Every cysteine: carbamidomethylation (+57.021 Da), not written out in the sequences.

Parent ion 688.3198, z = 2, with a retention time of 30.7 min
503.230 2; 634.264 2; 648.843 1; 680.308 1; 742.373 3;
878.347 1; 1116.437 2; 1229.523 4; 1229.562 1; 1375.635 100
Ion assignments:
y3	503.230
y4	634.264
b6	742.373
y6	878.347
b8	1116.437
b9	1229.523
p	1375.635
Putative peptide: VRELEDMY(+79.97)LK
Probability correct: 90%
Mods: phosphorylation on Y8
Theoretical neutral mass: 1374.6255 Da
Precursor error: -0.3 ppm
Matched intensity: 97%
Backbone bonds with an ion: 5 of 9
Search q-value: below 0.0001
Protein match: Switch-associated protein 70 (SWAP70, Q9UH65)
Residues: 419-428
Protein's organism: Homo sapiens
Neutral mass: 1374.625 Da
Order not shown by the fragments: V1-L4, E5-D6

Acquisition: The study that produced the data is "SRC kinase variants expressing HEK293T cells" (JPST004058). The specimen is from Homo sapiens. The sample: strain: HEK293T; material: cell lysate; extract: TiO2 phosphopeptide enrichment. Cleaved with trypsin.